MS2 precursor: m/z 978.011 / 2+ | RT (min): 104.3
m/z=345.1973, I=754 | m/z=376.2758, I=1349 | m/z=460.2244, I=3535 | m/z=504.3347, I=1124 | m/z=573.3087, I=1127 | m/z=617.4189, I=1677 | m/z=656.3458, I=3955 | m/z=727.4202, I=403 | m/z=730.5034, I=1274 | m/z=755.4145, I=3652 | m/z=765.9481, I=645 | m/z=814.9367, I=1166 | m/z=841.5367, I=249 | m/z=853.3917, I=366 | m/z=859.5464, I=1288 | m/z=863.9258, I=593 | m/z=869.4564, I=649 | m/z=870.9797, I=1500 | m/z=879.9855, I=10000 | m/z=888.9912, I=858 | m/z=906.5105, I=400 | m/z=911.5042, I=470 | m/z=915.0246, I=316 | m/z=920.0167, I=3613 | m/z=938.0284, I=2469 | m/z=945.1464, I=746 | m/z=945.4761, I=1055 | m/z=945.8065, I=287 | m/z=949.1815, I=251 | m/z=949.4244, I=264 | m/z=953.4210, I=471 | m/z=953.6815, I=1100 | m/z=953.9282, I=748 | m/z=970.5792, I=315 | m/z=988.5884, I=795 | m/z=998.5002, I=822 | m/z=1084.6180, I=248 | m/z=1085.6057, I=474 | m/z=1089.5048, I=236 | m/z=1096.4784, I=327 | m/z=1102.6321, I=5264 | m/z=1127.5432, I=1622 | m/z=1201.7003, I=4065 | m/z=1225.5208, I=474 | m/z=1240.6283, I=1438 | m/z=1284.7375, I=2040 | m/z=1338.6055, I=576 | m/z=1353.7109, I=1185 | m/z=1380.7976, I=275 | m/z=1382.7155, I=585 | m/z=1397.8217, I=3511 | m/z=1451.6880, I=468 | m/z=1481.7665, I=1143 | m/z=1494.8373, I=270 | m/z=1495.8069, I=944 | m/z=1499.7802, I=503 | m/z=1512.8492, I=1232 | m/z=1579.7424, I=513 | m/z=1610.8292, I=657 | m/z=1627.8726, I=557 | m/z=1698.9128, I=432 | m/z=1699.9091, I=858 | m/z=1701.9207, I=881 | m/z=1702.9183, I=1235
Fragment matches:
b1	345.1973
y1	376.2758
b2	460.2244
y2	504.3347
b3	573.3087
y3	617.4189
b4-H3PO4	656.3458
y4	730.5034
b5-H3PO4	755.4145
y5-H2O	841.5367
b5	853.3917
y5	859.5464
b6-H3PO4	869.4564
b6-H2O	949.4244
y6-H2O	970.5792
y6	988.5884
b7-H3PO4	998.5002
y7-H2O	1084.6180
y7-NH3	1085.6057
b7	1096.4784
y7	1102.6321
b8-H3PO4	1127.5432
y8	1201.7003
b8	1225.5208
b9-H3PO4	1240.6283
y9-H3PO4	1284.7375
b9	1338.6055
b10-H3PO4	1353.7109
y9	1382.7155
y10-H3PO4	1397.8217
b10	1451.6880
b11-H3PO4	1481.7665
y10	1495.8069
y11-H3PO4	1512.8492
b11	1579.7424
y11	1610.8292
Candidate peptides:
1. [TMT6plex]-DDIT[Phospho]VNEEILQK[TMT6plex] (confidence 99%)
Mods: a TMT 6/10/11-plex tag on the N-terminus, phosphorylation on T4 and a TMT 6/10/11-plex tag on K12 | Elemental formula: C76[13C]8H142N17[15N]2O31P | Calculated mass: 1954.0066 Da | Intensity explained: 61% | Bonds covered: 11 of 11 | Source protein: asparagine--tRNA ligase (PF3D7_0211800, O96198) | Species: Plasmodium falciparum | Order not fixed by the main ion series: none

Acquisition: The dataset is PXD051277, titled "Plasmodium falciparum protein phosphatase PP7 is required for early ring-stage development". Organism: Plasmodium falciparum 3D7. Experimental condition: strain: 3D7 DiCre PP7-HA:loxP; material: schizonts (saponin-lysed parasite pellet); medium: RPMI 1640 with Albumax II in human erythrocytes; extract: SMOAC phosphopeptide enrichment, basic reversed-phase fractionation; tmt channels: vehicle (DMSO) vs rapamycin-induced PP7 disruption, 5 each; fraction: fraction 4. Peptides were produced with trypsin as the protease. Acquired on Orbitrap Eclipse with CID.